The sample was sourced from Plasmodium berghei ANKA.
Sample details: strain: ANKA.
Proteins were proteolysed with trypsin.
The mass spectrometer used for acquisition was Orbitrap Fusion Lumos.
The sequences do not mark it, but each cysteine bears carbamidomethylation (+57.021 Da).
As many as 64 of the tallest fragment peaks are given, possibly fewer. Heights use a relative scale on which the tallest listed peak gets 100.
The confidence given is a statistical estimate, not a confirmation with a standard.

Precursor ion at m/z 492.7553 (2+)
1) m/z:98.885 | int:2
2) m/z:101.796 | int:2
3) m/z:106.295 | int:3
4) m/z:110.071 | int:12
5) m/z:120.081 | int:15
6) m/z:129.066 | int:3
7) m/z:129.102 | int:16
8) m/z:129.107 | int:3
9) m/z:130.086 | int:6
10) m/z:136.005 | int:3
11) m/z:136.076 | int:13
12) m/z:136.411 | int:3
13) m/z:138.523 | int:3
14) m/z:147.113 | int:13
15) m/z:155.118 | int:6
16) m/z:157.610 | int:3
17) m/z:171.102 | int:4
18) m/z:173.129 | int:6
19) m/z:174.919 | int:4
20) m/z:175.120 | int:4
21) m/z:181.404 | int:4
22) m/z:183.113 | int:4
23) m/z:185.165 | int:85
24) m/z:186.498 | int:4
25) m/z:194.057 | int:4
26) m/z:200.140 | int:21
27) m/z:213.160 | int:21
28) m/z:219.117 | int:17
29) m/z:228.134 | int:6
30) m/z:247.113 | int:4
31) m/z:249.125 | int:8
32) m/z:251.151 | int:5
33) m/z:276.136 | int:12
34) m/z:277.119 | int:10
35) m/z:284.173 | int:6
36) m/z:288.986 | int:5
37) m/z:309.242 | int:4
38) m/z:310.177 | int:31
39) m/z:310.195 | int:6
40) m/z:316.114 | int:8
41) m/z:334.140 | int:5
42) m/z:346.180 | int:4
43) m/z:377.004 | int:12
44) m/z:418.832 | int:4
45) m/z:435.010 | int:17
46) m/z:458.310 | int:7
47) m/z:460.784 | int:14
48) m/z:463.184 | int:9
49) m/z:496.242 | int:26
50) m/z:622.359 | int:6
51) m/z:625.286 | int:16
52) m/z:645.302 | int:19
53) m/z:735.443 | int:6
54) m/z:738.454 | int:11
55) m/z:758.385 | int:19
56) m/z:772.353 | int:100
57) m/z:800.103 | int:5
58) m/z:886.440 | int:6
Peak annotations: 147.113 y1 +K | 310.177 y2 +Y | 496.242 y4 +GE | 625.286 y5 +E | 772.353 y6 +F | 213.160 b2 +VI | 129.102 y1-18 | 130.086 y1-17 | 185.165 a2 | 249.125 internal-FE-28 | 277.119 internal-FE | 316.114 internal-EGE | 334.140 internal-FEG | 463.184 internal-FEGE | 120.081 F immonium | 136.076 Y immonium
Sequence: VIFEGEYK
Confidence: 0.99
Alternative assignments: nothing close
Mods: none; Precursor mass error: -0.4 ppm; Intensity explained: 56%; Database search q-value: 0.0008; Source protein: Tyrosine kinase-like protein, putative (PBANKA_1362100, A0A509AYI7); Observed mass: 983.496 Da